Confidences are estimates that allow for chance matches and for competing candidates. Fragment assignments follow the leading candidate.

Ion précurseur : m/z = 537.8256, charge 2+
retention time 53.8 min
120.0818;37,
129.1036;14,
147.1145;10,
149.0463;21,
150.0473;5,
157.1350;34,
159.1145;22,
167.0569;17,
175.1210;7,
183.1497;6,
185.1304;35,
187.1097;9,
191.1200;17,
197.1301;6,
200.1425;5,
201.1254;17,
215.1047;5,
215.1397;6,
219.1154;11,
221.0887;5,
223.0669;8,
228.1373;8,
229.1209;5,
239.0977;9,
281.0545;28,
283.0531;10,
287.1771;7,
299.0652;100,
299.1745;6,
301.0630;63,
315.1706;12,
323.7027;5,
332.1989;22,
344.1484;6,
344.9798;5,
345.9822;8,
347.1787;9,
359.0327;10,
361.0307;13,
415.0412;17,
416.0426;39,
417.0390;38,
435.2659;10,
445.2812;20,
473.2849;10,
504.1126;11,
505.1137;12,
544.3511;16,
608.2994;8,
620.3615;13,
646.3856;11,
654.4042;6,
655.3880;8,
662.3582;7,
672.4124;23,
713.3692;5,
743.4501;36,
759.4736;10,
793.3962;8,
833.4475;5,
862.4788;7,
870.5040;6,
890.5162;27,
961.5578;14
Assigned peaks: 120.0818 immonium F; 129.1036 y1-H2O; 147.1145 y1; 157.1350 a2; 185.1304 b2; 200.1425 y2-H2O; 201.1254 y2-NH3; 299.1745 int AQV; 315.1706 y3-NH3; 332.1989 b3; 445.2812 y4; 544.3511 y5; 655.3880 y6-NH3; 672.4124 y6; 743.4501 b7; 890.5162 y8; 961.5578 y9
Likeliest peptide: IAFAQVLNAK, probability 99%
PTMs: none | Intensity explained: 34% | Bond coverage: 8 of 9

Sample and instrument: Enzyme used for proteolysis: trypsin. Fragmentation was carried out by HCD, with Orbitrap Fusion as the instrument.